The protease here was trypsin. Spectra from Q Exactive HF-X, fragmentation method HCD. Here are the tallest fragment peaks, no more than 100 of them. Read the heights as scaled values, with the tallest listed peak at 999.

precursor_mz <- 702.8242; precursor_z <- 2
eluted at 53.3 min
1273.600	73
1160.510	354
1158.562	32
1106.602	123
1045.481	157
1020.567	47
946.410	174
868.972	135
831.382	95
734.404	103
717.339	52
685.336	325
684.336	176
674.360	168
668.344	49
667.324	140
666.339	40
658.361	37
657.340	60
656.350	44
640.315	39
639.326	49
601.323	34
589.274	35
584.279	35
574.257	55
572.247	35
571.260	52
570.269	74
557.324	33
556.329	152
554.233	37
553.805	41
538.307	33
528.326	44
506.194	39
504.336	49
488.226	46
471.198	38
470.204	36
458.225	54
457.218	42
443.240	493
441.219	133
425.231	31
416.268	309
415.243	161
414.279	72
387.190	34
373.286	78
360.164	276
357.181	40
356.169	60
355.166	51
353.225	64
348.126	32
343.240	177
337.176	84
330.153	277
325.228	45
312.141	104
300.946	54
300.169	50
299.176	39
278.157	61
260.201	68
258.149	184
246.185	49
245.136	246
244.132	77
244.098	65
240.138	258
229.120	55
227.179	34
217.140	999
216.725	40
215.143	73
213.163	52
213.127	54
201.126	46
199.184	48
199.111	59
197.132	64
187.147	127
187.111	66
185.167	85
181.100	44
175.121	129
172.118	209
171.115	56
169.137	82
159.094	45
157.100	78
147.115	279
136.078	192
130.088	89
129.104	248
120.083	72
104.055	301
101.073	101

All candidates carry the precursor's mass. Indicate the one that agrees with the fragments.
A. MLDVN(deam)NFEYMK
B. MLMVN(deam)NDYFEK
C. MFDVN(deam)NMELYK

A: MLDVN(deam)NFEYMK. Per candidate, the matched b and y ions number 13 for A, 4 for B and 2 for C.

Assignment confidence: 98%
Matched peaks:
104.055 M immonium
120.083 F immonium
129.104 y1-H2O
130.088 y1-NH3
136.078 Y immonium
147.115 y1
217.140 a2
245.136 b2
278.157 y2
360.164 b3
441.219 y3
506.194 N(deam)NFE internal
554.233 NFEY internal
570.269 y4
572.247 y9-NH3++
574.257 b5
717.339 y5
831.382 y6
946.410 y7
1045.481 y8
1160.510 y9
1273.600 y10